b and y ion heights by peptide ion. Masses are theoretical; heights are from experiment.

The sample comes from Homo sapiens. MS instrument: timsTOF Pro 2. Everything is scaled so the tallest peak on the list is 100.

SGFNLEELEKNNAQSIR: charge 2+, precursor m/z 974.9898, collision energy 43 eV
288.20 / 26 y2
375.24 / 100 y3
406.17 / 12 b4
503.29 / 13 y4
519.26 / 45 b5
574.33 / 72 y5
648.30 / 31 b6
688.37 / 12 y6
777.34 / 66 b7
802.42 / 46 y7
890.43 / 26 b8
930.51 / 81 y8
1019.47 / 15 b9
1059.55 / 14 y9
1147.56 / 12 b10
1172.64 / 26 y10
1301.68 / 26 y11
1375.65 / 13 b12
1430.72 / 25 y12

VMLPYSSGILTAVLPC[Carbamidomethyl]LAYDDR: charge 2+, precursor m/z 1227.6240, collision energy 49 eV
639.27 / 34 y5
778.38 / 36 b7
835.40 / 52 b8
948.49 / 100 b9
1061.57 / 59 b10
1233.65 / 59 b12
1445.81 / 17 b14
1506.76 / 16 y13

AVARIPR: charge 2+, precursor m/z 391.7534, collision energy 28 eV
171.11 / 45 b2
272.17 / 76 y2
385.26 / 78 y3
398.25 / 100 b4
511.34 / 16 b5
541.36 / 21 y4
612.39 / 31 y5
711.46 / 26 y6

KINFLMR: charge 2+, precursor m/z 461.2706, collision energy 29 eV
306.16 / 18 y2
419.24 / 24 y3
566.31 / 33 y4
680.35 / 100 y5
793.44 / 5 y6

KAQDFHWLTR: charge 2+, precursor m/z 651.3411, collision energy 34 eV
443.22 / 80 b4
575.33 / 77 y4
712.39 / 25 y5
727.35 / 25 b6
859.46 / 98 y6
974.48 / 25 y7
1102.54 / 100 y8
1173.58 / 30 y9

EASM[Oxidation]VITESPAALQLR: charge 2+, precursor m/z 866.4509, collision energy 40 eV
416.26 / 59 y3
435.15 / 59 b4
529.35 / 19 y4
534.22 / 43 b5
600.38 / 20 y5
647.31 / 100 b6
671.42 / 55 y6
768.47 / 43 y7
855.50 / 47 y8
877.40 / 23 b8
964.43 / 10 b9
984.55 / 25 y9
1085.59 / 47 y10
1198.68 / 10 y11
1297.75 / 27 y12
1316.64 / 9 b13